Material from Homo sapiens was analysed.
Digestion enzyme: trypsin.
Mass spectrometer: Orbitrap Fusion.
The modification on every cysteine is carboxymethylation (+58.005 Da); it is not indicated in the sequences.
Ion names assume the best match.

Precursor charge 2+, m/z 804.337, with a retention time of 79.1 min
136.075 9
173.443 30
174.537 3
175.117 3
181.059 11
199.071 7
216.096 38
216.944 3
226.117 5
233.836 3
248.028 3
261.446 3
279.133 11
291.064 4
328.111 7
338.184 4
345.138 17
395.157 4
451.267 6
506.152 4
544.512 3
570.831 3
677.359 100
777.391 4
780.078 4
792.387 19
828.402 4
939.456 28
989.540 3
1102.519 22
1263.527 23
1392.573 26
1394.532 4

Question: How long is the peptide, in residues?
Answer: Length: 12 residues.

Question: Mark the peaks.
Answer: 175.117 [y1+ +R], 338.184 [y2+ +Y], 451.267 [y3+ +L], 677.359 [y5+ +PE], 792.387 [y6+ +D], 939.456 [y7+ +F], 1102.519 [y8+ +Y], 1263.527 [y9+ +C], 1392.573 [y10+ +E], 216.096 [b2+ +SQ], 345.138 [b3+ +E], 506.152 [b4+ +C], 199.071 [b2-NH3+], 328.111 [b3-NH3+], 291.064 [internal EC], 136.075 [immonium Y]

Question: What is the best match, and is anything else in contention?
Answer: SQECYFDPELYR (confidence 99%)

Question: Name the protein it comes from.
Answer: Laminin subunit gamma-1 (LAMC1, P11047), residues 348 to 359.

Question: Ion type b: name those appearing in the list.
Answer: b2, b3 and b4.

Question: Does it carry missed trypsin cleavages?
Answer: None.

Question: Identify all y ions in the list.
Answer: y1, y2, y3, y5, y6, y7, y8, y9 and y10.